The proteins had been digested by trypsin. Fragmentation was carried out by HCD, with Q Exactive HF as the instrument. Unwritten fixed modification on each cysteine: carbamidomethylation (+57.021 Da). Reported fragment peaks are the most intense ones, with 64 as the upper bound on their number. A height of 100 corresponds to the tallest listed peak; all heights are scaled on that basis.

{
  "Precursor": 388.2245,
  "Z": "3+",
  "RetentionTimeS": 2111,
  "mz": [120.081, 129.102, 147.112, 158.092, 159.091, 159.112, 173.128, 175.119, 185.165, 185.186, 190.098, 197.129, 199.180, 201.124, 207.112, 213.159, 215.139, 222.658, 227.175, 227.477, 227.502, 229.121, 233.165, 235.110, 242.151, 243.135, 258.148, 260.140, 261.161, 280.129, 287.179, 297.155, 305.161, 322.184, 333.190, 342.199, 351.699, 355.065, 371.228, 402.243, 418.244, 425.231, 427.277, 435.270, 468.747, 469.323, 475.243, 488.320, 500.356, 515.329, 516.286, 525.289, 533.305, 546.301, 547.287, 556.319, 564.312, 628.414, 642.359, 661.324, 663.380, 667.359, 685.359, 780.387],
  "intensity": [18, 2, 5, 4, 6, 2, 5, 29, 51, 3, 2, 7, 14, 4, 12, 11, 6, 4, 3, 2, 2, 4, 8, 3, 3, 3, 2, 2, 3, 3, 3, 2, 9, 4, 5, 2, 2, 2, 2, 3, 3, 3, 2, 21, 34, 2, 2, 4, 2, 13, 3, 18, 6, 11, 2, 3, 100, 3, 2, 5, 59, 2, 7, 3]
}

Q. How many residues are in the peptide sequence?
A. 9 residues.

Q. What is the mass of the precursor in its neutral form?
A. Applying (m/z − 1.00728) × 3 yields 1161.652 Da.

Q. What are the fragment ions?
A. 175.12 -> y1 +R, 222.66 -> y3++ +LR, 287.18 -> y4++ +E, 351.70 -> y5++ +E, 425.23 -> y6++ +F, 468.75 -> y7++ +S, 525.29 -> y8++ +L, 227.18 -> b2 +LL, 158.09 -> y1-NH3, 427.28 -> y3-NH3, 556.32 -> y4-NH3, 685.36 -> y5-NH3, 516.29 -> y8-H2O++, 199.18 -> a2, 120.08 -> imm F

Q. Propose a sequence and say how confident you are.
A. LLSFEELRR
Chance of being right: 99%

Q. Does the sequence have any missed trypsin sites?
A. No cut occurred after R8, so the count is 1.

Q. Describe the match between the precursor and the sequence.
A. Calc. m/z 388.2241, error +0.9 ppm.